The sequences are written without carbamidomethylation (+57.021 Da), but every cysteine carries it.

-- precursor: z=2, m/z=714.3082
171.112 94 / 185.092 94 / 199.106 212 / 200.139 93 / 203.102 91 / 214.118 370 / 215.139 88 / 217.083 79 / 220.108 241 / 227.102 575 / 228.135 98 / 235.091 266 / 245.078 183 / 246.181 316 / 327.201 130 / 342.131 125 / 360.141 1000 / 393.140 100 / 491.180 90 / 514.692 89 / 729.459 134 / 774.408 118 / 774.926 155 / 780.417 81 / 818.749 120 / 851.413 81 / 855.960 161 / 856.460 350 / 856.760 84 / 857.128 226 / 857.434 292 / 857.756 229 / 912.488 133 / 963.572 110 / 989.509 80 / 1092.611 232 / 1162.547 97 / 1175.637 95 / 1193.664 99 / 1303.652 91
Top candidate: VNIAFNYDMPED
Reliability: probable, 85%
Formula: C63H90N14O22S; Calculated monoisotopic mass: 1426.6075 Da; Error: -3.9 ppm; Intensity explained: 27%; Backbone bonds with an ion: 4 of 11; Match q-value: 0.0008; Specificity: one end was not made by the enzyme
Peak annotations:
214.118 → b2
245.078 → y2-H2O
327.201 → b3
342.131 → y3-H2O
360.141 → y3
393.140 → NYD internal
491.180 → y4

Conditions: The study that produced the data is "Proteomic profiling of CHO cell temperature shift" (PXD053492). The biological source of the sample is Cricetulus griseus. The sample: strain: CHO-K1 (monoclonal antibody producing); material: cells; medium: SFM-II; treatment: temperature shift to 31 °C. enzyme=trypsin. The mass spectrometer used was Orbitrap Eclipse, with HCD as the fragmentation method.